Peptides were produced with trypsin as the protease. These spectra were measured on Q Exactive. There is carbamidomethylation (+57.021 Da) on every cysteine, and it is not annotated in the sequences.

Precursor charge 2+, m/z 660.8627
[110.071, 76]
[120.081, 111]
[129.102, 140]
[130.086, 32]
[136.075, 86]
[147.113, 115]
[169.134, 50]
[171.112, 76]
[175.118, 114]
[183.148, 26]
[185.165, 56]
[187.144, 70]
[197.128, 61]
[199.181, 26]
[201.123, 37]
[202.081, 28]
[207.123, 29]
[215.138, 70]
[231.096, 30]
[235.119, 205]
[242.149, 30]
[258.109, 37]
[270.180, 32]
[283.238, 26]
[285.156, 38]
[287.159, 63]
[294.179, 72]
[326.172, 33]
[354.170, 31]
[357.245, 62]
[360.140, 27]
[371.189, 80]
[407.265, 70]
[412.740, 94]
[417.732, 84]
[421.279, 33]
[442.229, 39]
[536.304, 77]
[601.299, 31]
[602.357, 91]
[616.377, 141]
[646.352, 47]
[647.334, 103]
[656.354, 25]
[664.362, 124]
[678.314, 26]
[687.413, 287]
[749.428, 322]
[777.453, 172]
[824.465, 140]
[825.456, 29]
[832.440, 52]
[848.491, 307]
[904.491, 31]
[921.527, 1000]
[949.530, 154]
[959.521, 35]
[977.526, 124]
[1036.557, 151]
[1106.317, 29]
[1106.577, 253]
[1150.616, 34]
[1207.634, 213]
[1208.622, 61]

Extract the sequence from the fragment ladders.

In neutral form, the 2+ precursor at m/z 660.8627 has a mass of 1319.711 Da.

y ions: C-terminus first, starting mass water plus a proton (19.018):
y1 175.118: +156.100 = R
y(n) 602.357: +427.239 = residues left unassigned
y(n) 749.428: +147.071 = F
y(n) 848.491: +99.063 = V
y(n) 977.526: +129.035 = E
y(n) 1106.577: +129.051 = E
y(n) 1207.634: +101.057 = T
Remaining mass between the last y ion and MH+: 113.08 = L/I

These singly charged ions give only part of the sequence: LTEEVF(427.239 Da)R. Any L could be I.

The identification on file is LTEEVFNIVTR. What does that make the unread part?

The gap of 427.239 is NIVT, calculated 427.243.
The whole peptide comes to 1319.709 Da, against 1319.711 measured.

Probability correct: 99%
Peaks accounted for: Imm-F (120.08); y(1) (175.12); a(2) (187.14); b(2)-H2O (197.13); b(2) (215.14); b(3)-H2O (326.17); internal TEE (360.14); y(5) (602.36); y(6) (749.43); y(7) (848.49); y(8)-H2O (959.52); y(8) (977.53); y(9) (1106.58); y(10) (1207.63)